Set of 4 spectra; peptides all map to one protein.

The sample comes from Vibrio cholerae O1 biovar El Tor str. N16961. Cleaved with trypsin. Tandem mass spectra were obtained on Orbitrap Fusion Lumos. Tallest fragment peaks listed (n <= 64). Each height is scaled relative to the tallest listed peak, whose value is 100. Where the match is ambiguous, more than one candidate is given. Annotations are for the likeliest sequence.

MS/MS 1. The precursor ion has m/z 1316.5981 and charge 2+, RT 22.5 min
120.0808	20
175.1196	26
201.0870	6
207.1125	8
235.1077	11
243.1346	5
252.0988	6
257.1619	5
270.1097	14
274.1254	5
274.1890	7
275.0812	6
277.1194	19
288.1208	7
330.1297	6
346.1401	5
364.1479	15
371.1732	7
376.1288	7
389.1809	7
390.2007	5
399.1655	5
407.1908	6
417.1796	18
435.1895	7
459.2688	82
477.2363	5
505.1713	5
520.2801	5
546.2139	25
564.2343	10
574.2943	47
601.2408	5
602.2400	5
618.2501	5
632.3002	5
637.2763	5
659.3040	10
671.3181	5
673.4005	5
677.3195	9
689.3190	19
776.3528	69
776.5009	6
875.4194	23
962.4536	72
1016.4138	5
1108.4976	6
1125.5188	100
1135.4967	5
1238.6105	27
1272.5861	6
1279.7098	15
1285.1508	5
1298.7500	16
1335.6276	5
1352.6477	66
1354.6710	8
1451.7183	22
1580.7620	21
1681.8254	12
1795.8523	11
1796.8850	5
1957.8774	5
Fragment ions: y1 at 175.1196, y2 at 274.1890, y4 at 459.2688, y5 at 574.2943, y6 at 689.3190, y7 at 776.3528, y8 at 875.4194, y9 at 962.4536, y10 at 1125.5188, y11 at 1238.6105, y12 at 1352.6477, y13 at 1451.7183, y14 at 1580.7620, y15 at 1681.8254, y16 at 1795.8523, b2 at 201.0870, b3 at 288.1208, b4 at 435.1895, b5 at 564.2343, b6 at 677.3195, y2-NH3 at 257.1619, y6-H2O at 671.3181, y10-NH3 at 1108.4976, y12-NH3 at 1335.6276, b3-H2O at 270.1097, b4-H2O at 417.1796, b5-H2O at 546.2139, b6-H2O at 659.3040, a4 at 407.1908, SF-CO internal at 207.1125, SF internal at 235.1077, EL internal at 243.1346, LC[Carbamidomethyl] internal at 274.1254, C[Carbamidomethyl]N internal at 275.0812, FE internal at 277.1194, C[Carbamidomethyl]NT internal at 376.1288, FEL internal at 390.2007, SFEL internal at 477.2363, C[Carbamidomethyl]NTE internal at 505.1713, imm F at 120.0808
Leading candidate: EASFELC[Carbamidomethyl]NTEVNIYSVSDDGQVR
Reliability: 0.99
Could also be: none

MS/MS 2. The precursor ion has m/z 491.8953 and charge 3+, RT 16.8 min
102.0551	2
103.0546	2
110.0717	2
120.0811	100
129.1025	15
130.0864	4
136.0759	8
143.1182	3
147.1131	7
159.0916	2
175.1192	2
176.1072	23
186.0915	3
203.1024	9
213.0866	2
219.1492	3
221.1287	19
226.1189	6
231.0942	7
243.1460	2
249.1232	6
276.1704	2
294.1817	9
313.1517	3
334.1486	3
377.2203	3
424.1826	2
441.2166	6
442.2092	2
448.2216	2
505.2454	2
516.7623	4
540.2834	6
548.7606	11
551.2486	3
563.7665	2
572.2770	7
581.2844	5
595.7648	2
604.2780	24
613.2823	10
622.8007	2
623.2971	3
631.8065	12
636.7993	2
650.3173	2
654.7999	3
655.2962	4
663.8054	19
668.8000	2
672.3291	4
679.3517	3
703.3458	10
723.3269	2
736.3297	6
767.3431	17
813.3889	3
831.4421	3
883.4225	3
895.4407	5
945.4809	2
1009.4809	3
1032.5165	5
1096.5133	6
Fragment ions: y1 at 147.1131, y2 at 294.1817, y3 at 441.2166, y4 at 604.2780, y5 at 767.3431, y6 at 895.4407, y6^2+ at 448.2216, y7 at 1009.4809, y7^2+ at 505.2454, y8 at 1096.5133, y8^2+ at 548.7606, y9^2+ at 613.2823, y10^2+ at 663.8054, b2 at 249.1232, y1-H2O at 129.1025, y1-NH3 at 130.0864, y2-H2O at 276.1704, y3-CH4SO at 377.2203, y4-CH4SO at 540.2834, y5-CH4SO at 703.3458, y6-CH4SO at 831.4421, y7-CH4SO at 945.4809, y8-CH4SO at 1032.5165, y8-CH4SO^2+ at 516.7623, y9-CH4SO^2+ at 581.2844, y10-CH4SO^2+ at 631.8065, y10-H2O^2+ at 654.7999, y10-NH3^2+ at 655.2962, a2 at 221.1287, NK internal at 243.1460, imm E at 102.0551, imm F at 120.0811, imm Y at 136.0759
Leading candidate: FTESNKYYM[Oxidation]FK
Reliability: 0.99
Could also be: none

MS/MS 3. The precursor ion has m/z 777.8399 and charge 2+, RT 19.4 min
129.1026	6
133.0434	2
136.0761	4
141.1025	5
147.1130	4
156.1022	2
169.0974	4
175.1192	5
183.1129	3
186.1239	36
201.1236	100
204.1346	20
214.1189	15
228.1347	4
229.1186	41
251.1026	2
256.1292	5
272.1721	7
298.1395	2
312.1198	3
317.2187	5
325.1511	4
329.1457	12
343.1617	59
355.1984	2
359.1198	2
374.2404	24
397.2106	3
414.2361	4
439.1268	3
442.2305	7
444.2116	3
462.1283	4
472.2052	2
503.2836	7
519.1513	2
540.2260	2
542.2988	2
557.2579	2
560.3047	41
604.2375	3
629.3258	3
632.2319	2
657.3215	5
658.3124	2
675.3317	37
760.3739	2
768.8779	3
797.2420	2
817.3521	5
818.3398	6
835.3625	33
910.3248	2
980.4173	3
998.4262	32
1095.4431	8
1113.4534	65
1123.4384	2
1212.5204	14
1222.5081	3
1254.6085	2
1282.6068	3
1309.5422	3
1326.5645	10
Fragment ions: y1 at 147.1130, y2 at 204.1346, y3 at 317.2187, y4 at 374.2404, y5 at 503.2836, y6 at 560.3047, y7 at 675.3317, y8 at 835.3625, y9 at 998.4262, y10 at 1113.4534, y11 at 1212.5204, y12 at 1326.5645, b2 at 229.1186, b3 at 343.1617, b4 at 442.2305, b5 at 557.2579, y1-H2O at 129.1026, y2-H2O at 186.1239, y6-H2O at 542.2988, y7-H2O at 657.3215, y8-H2O at 817.3521, y8-NH3 at 818.3398, y9-H2O at 980.4173, y10-H2O at 1095.4431, y12-NH3 at 1309.5422, b3-H2O at 325.1511, b5-NH3 at 540.2260, a2 at 201.1236, a4 at 414.2361, NV internal at 214.1189, IN internal at 228.1347, NVD internal at 329.1457, DGEG internal at 359.1198, DYC[Carbamidomethyl] internal at 439.1268, C[Carbamidomethyl]DGE internal at 462.1283, imm C(cam) at 133.0434, imm Y at 136.0761
Leading candidate: DINVDYC[Carbamidomethyl]DGEGLGK
Reliability: 0.99
Could also be: none

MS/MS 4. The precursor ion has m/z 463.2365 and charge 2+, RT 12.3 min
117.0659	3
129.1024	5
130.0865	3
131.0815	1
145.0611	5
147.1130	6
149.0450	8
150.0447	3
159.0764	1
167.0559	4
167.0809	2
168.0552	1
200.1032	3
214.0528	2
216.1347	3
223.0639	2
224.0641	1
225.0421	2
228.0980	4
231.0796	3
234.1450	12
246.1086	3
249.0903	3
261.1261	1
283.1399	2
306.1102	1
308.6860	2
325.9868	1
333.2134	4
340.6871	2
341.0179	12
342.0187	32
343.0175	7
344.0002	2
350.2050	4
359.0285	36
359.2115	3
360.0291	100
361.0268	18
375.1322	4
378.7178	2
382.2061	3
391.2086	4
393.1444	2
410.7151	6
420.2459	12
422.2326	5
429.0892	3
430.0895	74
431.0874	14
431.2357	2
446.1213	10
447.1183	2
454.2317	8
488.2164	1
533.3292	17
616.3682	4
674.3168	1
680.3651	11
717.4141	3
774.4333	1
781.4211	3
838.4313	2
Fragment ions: y1 at 147.1130, y2 at 234.1450, y3 at 333.2134, y4 at 420.2459, y5 at 533.3292, y6 at 680.3651, y6^2+ at 340.6871, y7^2+ at 391.2086, y8 at 838.4313, b2 at 145.0611, b3 at 246.1086, b4 at 393.1444, y1-H2O at 129.1024, y1-NH3 at 130.0865, y2-H2O at 216.1347, y6-CH4SO at 616.3682, y6-CH4SO^2+ at 308.6860, y7-CH4SO at 717.4141, y7-CH4SO^2+ at 359.2115, y7-H2O^2+ at 382.2061, y8-CH4SO at 774.4333, y8-H2O^2+ at 410.7151, b3-H2O at 228.0980, b4-H2O at 375.1322, b5-H2O at 488.2164, b7-H2O at 674.3168, a2 at 117.0659, prec-CH4SO^2+ at 431.2357, prec-H2O^2+ at 454.2317, GTM[Oxidation] internal at 306.1102
Leading candidate: SGTM[Oxidation]ISVSK
Reliability: 0.99
Could also be: none

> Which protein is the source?
Lipoprotein (VC_0942, Q9KTG0).

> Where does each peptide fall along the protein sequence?
EASFELCNTEVNIYSVSDDGQVR (38-60), DINVDYCDGEGLGK (82-95), FTESNKYYMFK (96-106), SGTMISVSK (109-117).

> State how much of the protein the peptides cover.
The coverage comes to 57 of 117 residues, or 49%.